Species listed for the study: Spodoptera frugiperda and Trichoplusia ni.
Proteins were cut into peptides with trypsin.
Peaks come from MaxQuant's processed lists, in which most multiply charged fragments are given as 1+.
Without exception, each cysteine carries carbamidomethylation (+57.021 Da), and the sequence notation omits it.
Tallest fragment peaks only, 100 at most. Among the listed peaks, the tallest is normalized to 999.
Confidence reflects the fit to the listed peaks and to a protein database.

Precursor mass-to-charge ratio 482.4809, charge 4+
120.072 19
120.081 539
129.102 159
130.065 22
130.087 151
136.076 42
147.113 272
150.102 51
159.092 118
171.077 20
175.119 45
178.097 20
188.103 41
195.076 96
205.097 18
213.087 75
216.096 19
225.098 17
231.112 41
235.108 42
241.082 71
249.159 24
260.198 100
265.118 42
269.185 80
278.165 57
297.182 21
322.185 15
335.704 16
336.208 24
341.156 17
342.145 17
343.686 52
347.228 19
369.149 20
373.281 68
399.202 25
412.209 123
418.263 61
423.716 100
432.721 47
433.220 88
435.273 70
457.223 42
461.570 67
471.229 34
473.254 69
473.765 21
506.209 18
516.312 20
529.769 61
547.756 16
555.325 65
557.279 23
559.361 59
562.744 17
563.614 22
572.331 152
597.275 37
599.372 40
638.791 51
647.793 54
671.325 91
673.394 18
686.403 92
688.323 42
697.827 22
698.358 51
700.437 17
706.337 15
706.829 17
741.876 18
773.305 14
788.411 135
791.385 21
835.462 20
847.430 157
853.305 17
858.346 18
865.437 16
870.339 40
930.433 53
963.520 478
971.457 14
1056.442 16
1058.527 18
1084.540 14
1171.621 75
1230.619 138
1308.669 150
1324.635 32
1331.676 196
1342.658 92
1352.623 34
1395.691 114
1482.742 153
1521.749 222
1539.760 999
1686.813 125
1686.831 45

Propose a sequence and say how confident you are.
(-17.03)-QEFGSSHIKDEMHATVK
Match probability: 0.99
Other possibilities: none

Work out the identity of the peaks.
ion	m/z
y14	1539.760
immonium F	120.081
y1	147.113
y14-H2O	1521.749
y1-H2O	129.102
y13	1482.742
y1-NH3	130.087
y11	1308.669
y12	1395.691
y10	1171.621
a2	213.087
b2	241.082
y5	555.325
y4	418.263
y9++	529.769
y5++	278.165
y8	930.433
y6++	343.686
y12++	698.358
y15	1686.831
y7-H2O++	399.202
internal-GSSH	369.149
y3	347.228
y13++	741.876
internal-FG	205.097
y9	1058.527
internal-SH	225.098
b10-H2O++	547.756